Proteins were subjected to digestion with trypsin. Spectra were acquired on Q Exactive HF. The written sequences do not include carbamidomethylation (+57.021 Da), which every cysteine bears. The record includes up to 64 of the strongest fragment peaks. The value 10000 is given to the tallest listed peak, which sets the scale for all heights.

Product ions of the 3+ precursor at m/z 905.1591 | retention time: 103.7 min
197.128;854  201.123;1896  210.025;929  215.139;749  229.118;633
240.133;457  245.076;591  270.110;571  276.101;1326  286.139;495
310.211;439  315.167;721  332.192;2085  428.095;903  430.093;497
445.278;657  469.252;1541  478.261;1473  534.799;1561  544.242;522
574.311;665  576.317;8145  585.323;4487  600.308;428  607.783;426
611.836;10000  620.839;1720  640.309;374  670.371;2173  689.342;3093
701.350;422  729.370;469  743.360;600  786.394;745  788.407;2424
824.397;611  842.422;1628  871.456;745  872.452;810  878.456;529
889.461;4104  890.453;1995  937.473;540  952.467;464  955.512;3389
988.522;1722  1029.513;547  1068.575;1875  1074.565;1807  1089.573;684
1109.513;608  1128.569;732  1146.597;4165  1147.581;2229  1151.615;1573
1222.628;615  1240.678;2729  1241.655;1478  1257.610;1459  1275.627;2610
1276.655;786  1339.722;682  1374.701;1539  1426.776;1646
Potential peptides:
* VPTPTGSTTILTAVVEGTVTVDEINAK | 99%
Modified residues: none
Mass error: +4.5 ppm
Annotation:
y11: 1146.597
y8: 889.461
b10: 955.512
y6: 689.342
b13: 1240.678
y12: 1275.627
y7: 788.407
y3: 332.192
y2-NH3: 201.123
b11: 1068.575
y9: 988.522
b9: 842.422
b12-H2O: 1151.615
y13: 1374.701
b5-H2O: 478.261
y12-H2O: 1257.610
b2: 197.128
y8-NH3: 872.452
internal-TI: 215.139
y8-H2O: 871.456
y11-H2O: 1128.569
y3-NH3: 315.167
y10: 1089.573
b14: 1339.722
y5: 574.311
y4: 445.278
internal-VE: 229.118
internal-DE: 245.076
internal-VEG: 286.139